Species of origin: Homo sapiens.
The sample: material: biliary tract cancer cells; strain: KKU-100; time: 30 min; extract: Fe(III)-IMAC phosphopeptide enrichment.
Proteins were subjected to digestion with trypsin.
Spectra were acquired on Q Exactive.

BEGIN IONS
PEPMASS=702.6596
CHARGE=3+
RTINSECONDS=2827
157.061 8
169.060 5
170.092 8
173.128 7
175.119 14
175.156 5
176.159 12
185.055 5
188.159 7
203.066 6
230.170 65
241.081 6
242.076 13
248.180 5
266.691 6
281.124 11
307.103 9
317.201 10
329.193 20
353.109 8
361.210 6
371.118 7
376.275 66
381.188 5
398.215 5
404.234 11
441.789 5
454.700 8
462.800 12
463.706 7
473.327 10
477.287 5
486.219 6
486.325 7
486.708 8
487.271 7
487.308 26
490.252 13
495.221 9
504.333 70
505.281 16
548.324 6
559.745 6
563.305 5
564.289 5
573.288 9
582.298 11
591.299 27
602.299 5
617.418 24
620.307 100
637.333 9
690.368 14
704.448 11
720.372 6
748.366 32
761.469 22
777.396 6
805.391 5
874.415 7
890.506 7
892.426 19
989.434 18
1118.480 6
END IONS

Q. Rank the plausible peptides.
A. [TMT6plex]-SSTDQGS[Phospho]DEEGSLQK[TMT6plex]
Confidence: 99%

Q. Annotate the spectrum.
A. y(1) = 376.28; y(2) = 504.33; y(3) = 617.42; y(4) = 704.45; y(5) = 761.47; y(6) = 890.51; b(1) = 317.20; b(2) = 404.23; b(3) = 505.28; b(4) = 620.31; b(5) = 748.37; b(6) = 805.39; y(2)-H2O = 486.33; y(2)-NH3 = 487.31; b(3)-H2O = 487.27; b(4)-H2O = 602.30; b(7)-H3PO4 = 874.42; b(8)-H3PO4 = 989.43; b(9)-H3PO4 = 1118.48; a(3) = 477.29; a(5) = 720.37; a(6) = 777.40; intact tag = 230.17